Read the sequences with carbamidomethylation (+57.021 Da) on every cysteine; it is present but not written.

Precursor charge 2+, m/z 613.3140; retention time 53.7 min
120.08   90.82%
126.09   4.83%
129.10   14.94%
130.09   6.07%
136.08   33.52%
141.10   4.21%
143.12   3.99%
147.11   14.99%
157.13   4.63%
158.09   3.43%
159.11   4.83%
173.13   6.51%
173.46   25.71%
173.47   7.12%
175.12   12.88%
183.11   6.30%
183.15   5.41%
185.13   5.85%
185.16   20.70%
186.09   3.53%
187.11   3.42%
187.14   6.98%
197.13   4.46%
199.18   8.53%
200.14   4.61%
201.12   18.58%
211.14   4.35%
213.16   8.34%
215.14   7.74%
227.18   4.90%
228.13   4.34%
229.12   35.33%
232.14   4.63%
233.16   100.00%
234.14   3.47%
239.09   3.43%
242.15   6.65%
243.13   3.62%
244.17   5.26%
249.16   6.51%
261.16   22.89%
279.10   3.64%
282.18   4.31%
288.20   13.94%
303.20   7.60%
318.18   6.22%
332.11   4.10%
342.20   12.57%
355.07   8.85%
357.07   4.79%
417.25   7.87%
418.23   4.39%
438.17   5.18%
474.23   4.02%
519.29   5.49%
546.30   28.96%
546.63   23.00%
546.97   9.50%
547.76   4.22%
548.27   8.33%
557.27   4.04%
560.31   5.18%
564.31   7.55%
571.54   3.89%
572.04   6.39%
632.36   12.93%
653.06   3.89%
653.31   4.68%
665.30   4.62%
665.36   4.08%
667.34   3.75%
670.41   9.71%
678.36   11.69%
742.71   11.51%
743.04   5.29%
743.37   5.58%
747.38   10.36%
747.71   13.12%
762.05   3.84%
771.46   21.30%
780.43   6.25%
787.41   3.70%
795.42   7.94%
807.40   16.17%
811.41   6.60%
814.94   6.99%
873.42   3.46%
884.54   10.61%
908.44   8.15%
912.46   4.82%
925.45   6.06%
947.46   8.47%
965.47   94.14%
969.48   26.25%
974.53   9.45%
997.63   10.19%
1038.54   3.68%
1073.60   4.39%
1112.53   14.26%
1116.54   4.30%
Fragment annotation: 233.16 a2 | 965.47 y8 | 120.08 imm. F | 546.30 y4-H2O | 261.16 b2 | 807.40 y6 | 1112.53 y9 | 288.20 y2 | 175.12 y1 | 678.36 y5 | 947.46 y8-H2O | 548.27 b5 | 908.44 y7 | 417.25 y3 | 215.14 int EI-CO | 564.31 y4 | 318.18 b3 | 547.76 y9-H2O 2+ | 474.23 y8-H2O 2+ | 243.13 int EI | 158.09 y1-NH3
Best hit: LFGTENFEIR
Reliability: 99%
Formula: C56H84N14O17
Precursor error: -0.4 ppm
Explained intensity: 42%
Bonds covered: 9 of 9

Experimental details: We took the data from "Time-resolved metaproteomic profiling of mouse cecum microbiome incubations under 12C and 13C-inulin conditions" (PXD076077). The proteins were cleaved with trypsin. Mass spectrometer: Orbitrap Fusion. Fragmentation method: HCD.